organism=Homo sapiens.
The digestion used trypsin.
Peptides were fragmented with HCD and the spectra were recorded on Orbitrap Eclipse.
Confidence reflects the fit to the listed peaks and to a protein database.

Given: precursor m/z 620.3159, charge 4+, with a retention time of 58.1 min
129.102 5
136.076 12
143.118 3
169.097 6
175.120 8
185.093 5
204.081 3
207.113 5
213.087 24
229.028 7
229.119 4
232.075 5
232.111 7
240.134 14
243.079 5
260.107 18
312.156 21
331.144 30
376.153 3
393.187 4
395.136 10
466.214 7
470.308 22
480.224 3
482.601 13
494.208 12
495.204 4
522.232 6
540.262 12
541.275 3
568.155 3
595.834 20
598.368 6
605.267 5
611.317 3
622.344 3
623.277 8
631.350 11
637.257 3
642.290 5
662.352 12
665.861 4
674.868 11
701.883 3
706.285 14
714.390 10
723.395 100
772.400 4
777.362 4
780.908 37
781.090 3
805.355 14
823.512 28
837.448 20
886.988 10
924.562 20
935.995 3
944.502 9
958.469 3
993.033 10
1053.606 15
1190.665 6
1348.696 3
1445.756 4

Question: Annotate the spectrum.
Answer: [(175.120, "y1+"), (470.308, "y4+"), (598.368, "y5+"), (823.512, "y7+"), (924.562, "y8+"), (1053.606, "y9+"), (1190.665, "y10+"), (595.834, "y10++"), (631.350, "y11++"), (674.868, "y12++"), (723.395, "y13++"), (482.601, "y13+++"), (780.908, "y14++"), (837.448, "y15++"), (886.988, "y16++"), (944.502, "y17++"), (993.033, "y18++"), (662.352, "y18+++"), (260.107, "b2+"), (331.144, "b3+"), (494.208, "b4+"), (706.285, "b6+"), (805.355, "b7+"), (622.344, "y11-H2O++"), (665.861, "y12-H2O++"), (714.390, "y13-H2O++"), (772.400, "y14-NH3++"), (935.995, "y17-NH3++"), (232.111, "a2+"), (466.214, "a4+"), (777.362, "a7+"), (185.093, "internal PS"), (204.081, "internal C[Carbamidomethyl]A-CO"), (213.087, "internal PD"), (229.119, "internal ID"), (232.075, "internal C[Carbamidomethyl]A"), (312.156, "internal PDV"), (376.153, "internal YPD"), (393.187, "internal PSAH"), (395.136, "internal C[Carbamidomethyl]AY"), (522.232, "internal PSAHE"), (540.262, "internal PDVID"), (623.277, "internal PSAHET"), (136.076, "imm(Y)")]

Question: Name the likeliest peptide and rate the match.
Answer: VC[Carbamidomethyl]AYPDVIDPSAHETPKQPVVR
Certainty: 0.99